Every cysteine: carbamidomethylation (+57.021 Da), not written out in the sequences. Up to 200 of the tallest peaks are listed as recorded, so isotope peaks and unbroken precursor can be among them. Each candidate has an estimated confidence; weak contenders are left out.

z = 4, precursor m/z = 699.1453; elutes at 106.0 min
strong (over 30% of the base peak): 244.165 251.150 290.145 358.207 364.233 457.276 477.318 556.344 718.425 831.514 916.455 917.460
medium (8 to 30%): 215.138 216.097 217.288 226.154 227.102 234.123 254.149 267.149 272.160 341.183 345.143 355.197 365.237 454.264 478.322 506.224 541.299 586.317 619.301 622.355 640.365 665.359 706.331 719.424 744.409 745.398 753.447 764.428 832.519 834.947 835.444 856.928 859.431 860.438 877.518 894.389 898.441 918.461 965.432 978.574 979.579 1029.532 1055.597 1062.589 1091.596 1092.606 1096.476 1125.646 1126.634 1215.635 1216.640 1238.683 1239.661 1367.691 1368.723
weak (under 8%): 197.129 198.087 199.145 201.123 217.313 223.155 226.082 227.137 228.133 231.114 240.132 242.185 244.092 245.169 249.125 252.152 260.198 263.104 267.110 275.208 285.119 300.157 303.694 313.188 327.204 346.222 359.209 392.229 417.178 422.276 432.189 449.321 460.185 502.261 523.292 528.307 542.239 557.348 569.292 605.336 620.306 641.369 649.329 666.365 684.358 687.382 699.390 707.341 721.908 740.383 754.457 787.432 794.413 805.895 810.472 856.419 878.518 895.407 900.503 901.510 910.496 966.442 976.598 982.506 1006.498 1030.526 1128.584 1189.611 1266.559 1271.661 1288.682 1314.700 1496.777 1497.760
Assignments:
- y2+, 244.165
- y3+, 358.207
- y4+, 457.276
- y5+, 556.344
- y6+, 687.382
- y7+, 744.409
- y8+, 859.431
- y9+, 916.455
- y10+, 1029.532
- y12+, 1215.635
- y13+, 1314.700
- y14++, 721.908
- y16++, 834.947
- b2+, 251.150
- b3+, 364.233
- b4+, 477.318
- b7+, 718.425
- b8+, 831.514
- b9+, 978.574
- b10+, 1125.646
- y2-H2O+, 226.154
- y2-NH3+, 227.137
- y3-NH3+, 341.183
- b3-H2O+, 346.222
- a2+, 223.155
- a4+, 449.321
- int VV, 199.145
- int PE, 227.102
- int MV, 231.114
- int VVN, 313.188
- int PEK, 355.197
- int PEKV, 454.264
- int FPEK, 502.261
- int PEKVS, 541.299
- int PEKVSV, 640.365
- int PSGIFF, 649.329
- y2+ M+1, 245.169
- b2+ M+1, 252.152
- y3+ M+1, 359.209
- b3+ M+1, 365.237
- b4+ M+1, 478.322
- y5+ M+1, 557.348
- int PEKVSV M+1, 641.369
- b7+ M+1, 719.424
- b8+ M+1, 832.519
- y16++ M+1, 835.444
- y8+ M+1, 860.438
- y9+ M+1, 917.460
- y9+ M+2, 918.461
- b9+ M+1, 979.579
- y10+ M+1, 1030.526
- y12+ M+1, 1216.640
Best match: LHLIPSGIFFPEKVSVIGN[Deamidated]GMVVNPK - 0.90
Calculated monoisotopic mass: 2792.5299 Da | Matched intensity: 58% | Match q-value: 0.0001 | Source protein: Adenylosuccinate synthetase (purA, Q8DW14) | Protein's organism: Streptococcus mutans | Observed mass: 2792.552 Da

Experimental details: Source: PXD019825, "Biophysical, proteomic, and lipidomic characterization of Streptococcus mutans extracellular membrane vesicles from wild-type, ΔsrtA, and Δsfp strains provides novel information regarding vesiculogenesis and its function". The specimen is from Streptococcus mutans serotype C. Recorded for this sample: material: cytoplasmic membrane; medium: Terleckyj defined medium; genotype: srtA deletion. The sample was digested using trypsin. The mass spectrometer used for acquisition was Q Exactive HF.